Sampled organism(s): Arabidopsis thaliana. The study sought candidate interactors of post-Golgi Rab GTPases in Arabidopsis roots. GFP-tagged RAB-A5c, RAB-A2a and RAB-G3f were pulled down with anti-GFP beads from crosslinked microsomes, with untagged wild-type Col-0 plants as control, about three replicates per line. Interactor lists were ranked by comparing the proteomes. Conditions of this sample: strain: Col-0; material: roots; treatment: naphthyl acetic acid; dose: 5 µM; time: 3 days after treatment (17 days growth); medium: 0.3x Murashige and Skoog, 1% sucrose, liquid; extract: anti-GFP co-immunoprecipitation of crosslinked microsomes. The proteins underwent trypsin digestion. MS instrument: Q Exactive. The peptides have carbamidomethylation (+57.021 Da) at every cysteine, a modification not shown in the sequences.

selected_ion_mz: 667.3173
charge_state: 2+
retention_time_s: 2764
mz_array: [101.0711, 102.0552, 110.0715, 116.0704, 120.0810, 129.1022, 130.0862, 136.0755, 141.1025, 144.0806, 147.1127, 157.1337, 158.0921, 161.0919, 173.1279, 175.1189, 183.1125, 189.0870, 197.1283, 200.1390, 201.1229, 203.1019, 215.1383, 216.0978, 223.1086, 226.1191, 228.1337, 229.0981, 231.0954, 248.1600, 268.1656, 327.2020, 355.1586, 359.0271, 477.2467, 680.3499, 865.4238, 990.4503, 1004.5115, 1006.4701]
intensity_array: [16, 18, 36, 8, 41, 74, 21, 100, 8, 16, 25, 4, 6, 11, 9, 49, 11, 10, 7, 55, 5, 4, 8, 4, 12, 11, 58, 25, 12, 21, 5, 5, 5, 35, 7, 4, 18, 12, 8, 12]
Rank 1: TSYSNTGFLDTK
How sure: fairly high
Modified residues: none
Molecular formula: C58H88N14O22
Calculated monoisotopic mass: 1332.6198 Da
Error: +0.2 ppm
Explained intensity: 39%
Bonds covered: 4 of 11
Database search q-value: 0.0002
Measured neutral mass: 1332.620 Da
Order not fixed by the main ion series: T1-S2, Y3-T6, G7-D10
Matched peaks: 120.08 imm(F), 129.10 y1-H2O, 130.09 y1-NH3, 136.08 imm(Y), 147.11 y1, 161.09 a2, 189.09 b2, 248.16 y2, 680.35 y6